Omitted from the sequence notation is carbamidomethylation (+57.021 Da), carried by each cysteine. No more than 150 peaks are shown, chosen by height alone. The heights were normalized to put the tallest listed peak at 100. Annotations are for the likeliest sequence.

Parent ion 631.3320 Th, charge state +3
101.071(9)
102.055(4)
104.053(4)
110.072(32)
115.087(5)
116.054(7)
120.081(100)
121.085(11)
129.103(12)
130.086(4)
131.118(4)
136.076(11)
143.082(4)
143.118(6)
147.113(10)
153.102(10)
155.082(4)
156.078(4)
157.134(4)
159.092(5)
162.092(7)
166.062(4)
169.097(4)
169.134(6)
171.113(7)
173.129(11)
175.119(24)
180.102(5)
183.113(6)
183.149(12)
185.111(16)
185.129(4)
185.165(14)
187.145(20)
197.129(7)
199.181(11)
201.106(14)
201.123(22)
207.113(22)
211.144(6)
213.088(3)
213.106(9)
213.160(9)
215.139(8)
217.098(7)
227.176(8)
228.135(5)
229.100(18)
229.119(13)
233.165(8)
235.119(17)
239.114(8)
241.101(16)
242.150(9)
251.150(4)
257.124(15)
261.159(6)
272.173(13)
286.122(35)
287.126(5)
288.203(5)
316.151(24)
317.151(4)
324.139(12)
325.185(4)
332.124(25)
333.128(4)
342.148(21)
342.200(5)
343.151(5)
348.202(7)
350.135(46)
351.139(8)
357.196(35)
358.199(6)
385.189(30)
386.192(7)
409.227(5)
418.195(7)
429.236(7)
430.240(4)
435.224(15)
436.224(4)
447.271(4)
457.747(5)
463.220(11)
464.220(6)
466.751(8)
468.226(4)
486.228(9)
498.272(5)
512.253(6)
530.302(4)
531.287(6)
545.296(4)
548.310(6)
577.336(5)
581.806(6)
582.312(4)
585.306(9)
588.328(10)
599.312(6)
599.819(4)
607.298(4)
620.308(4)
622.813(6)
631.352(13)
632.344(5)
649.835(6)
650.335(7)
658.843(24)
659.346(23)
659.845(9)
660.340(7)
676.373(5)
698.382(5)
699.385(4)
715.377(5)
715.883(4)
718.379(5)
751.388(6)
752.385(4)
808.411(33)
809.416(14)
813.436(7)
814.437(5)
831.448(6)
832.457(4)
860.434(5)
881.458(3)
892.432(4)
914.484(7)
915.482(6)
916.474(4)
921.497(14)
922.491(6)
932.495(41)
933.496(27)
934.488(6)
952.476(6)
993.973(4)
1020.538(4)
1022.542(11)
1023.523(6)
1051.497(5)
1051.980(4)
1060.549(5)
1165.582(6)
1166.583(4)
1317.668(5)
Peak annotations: immonium Q 101.071; y1-H2O 102.055; immonium M 104.053; immonium H 110.072; immonium F 120.081; immonium F iso1 121.085; a2 207.113; b2-H2O 217.098; y2-H2O 239.114; y2 257.124; internal PMG 286.122; internal PMG iso1 287.126; internal SDL 316.151; internal SDL iso1 317.151; b3-H2O 332.124; b3-H2O iso1 333.128; internal DLL 342.200; internal PHI 348.202; b3 350.135; b3 iso1 351.139; y3 385.189; y3 iso1 386.192; internal SDLL 429.236; internal SDLL iso1 430.240; a4 435.224; a4 iso1 436.224; internal VPHI 447.271; y8-H2O^2+ 457.747; b4 463.220; b4 iso1 464.220; y8^2+ 466.751; y4-H2O 468.226; y4 486.228; y5 585.306; y12-H2O^2+ 649.835; y12-NH3^2+ 650.335; y12^2+ 658.843; y12^2+ iso1 659.346; y12^2+ iso2 659.845; internal PHIVTQ 676.373; y6 698.382; y6 iso1 699.385; y13^2+ 715.377; y13^2+ iso1 715.883; y8-H2O 914.484; y8-H2O iso1 915.482; y8 932.495; y8 iso1 933.496
Assignment: FSDLLPMGVPHIVTQHT [almost certain]
Formula: C86H134N22O24S; Explained intensity: 45%; Protein match: Cytochrome P450 2B6 (CYP2B6, P20813); Protein positions: 359-375; Order taken from the database: F1-D3, P6-V9, P10-H11, H16-T17

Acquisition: The sample originates from Homo sapiens. Precursor fragmentation: HCD.